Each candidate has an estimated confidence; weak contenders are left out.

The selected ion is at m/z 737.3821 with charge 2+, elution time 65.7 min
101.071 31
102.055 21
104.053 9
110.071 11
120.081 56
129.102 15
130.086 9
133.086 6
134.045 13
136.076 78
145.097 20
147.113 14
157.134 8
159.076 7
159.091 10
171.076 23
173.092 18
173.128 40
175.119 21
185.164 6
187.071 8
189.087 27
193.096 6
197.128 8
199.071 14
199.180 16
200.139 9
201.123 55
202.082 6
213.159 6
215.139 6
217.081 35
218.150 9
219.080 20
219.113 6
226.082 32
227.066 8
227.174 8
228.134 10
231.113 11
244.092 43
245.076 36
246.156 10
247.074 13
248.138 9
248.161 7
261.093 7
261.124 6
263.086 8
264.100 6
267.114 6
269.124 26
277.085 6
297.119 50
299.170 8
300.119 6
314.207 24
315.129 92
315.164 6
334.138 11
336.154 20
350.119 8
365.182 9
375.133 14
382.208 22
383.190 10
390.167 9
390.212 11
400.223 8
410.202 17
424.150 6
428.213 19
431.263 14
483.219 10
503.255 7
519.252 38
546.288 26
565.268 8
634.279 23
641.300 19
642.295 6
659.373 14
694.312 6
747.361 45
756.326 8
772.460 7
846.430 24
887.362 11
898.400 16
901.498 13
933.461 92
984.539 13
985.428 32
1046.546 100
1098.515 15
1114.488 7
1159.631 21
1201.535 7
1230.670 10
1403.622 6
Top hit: ENAILSVIDETNR
Conf.: firm
Competing matches: -
Modified residues: none; Elemental formula: C61H104N18O24; Matched intensity: 38%; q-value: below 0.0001; Organism: Drosophila melanogaster; Order not shown by the fragments: E1-N2, T11-N12
Matched peaks: 102.055: a_1, 175.119: y_1, 226.082: b_2-H2O, 227.066: b_2-NH3, 244.092: b_2, 297.119: b_3-H2O, 299.170: int(NAI), 314.207: int(ILS), 315.129: b_3, 365.182: y_6-H2O++, 390.212: y_3, 410.202: b_4-H2O, 428.213: b_4, 519.252: y_4, 634.279: y_5, 747.361: y_6, 846.430: y_7, 933.461: y_8, 1046.546: y_9, 1159.631: y_10, 1230.670: y_11

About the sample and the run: Sampled organism(s): Drosophila melanogaster. The peptides come from proteins digested with trypsin. Spectra were recorded on Q Exactive using HCD fragmentation.